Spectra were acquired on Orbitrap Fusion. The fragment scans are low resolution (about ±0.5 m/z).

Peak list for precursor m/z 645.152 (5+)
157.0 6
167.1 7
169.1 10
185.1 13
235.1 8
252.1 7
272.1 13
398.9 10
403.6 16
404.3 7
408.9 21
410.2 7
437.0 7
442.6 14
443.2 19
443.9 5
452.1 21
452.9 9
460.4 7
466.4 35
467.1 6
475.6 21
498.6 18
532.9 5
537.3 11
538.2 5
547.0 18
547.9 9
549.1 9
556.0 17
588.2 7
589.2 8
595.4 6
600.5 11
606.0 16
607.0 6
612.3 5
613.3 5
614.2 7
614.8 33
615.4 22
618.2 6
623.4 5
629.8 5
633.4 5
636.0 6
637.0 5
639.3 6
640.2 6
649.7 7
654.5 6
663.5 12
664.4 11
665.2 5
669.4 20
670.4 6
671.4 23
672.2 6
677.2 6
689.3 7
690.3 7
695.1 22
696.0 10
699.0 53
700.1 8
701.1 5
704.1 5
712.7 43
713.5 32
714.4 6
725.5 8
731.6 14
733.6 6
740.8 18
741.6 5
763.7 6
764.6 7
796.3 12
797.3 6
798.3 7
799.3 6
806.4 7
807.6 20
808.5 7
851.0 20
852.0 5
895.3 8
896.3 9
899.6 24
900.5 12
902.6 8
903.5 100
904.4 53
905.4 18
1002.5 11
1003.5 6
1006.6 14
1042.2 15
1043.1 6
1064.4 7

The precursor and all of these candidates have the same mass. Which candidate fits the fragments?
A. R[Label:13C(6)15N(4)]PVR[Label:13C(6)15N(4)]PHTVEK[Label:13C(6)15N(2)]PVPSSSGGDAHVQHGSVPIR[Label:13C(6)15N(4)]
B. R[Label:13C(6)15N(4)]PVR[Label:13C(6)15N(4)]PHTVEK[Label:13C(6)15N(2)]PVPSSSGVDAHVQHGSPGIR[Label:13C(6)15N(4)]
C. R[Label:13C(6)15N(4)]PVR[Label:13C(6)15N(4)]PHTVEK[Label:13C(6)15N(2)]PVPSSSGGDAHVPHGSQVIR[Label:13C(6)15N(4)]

Chosen: C (R[Label:13C(6)15N(4)]PVR[Label:13C(6)15N(4)]PHTVEK[Label:13C(6)15N(2)]PVPSSSGGDAHVPHGSQVIR[Label:13C(6)15N(4)]). Tally of matched b and y ions: 29 for A, 23 for B and 34 for C.

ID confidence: 99%
Interpreted peaks:
167.1 y1-H2O
185.1 y1
547.0 b9 2+
606.0 y11 2+ or b10-H2O 2+
612.3 y5
614.8 b10 2+
663.5 b11 2+ or y12 2+
669.4 y6
670.4 y6 iso1
712.7 b12 2+
806.4 y7
807.6 y16 2+
851.0 y17 2+
899.6 y18 2+
903.5 y8
904.4 y8 iso1
1002.5 y9
1003.5 y9 iso1
1006.6 b19 2+
1042.2 b20 2+